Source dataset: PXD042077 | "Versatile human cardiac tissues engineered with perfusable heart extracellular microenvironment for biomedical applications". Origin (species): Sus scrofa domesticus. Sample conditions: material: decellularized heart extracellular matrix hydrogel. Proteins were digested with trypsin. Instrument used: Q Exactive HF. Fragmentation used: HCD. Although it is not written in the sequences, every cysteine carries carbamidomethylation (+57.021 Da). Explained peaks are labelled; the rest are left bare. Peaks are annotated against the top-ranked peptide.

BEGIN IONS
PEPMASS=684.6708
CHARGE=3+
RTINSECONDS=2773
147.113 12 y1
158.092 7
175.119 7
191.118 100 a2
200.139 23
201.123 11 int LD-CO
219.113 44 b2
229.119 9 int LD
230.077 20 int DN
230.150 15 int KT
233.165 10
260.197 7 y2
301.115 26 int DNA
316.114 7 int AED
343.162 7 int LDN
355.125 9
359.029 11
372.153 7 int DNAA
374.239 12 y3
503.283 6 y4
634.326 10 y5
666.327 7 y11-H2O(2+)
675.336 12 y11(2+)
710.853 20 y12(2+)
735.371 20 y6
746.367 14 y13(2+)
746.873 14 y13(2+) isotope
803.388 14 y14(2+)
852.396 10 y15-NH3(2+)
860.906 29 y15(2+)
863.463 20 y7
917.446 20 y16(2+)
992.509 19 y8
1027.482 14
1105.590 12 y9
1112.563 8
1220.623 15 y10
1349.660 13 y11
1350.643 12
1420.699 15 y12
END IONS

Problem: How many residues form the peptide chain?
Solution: A total of 18 residues.

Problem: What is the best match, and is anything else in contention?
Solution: AFLDNAAEDLEKTMENLK
Estimated confidence: 99%

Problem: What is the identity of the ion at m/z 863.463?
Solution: The ion at m/z 863.463 is y7, corresponding to the last 7 residues (KTMENLK), charge 1+.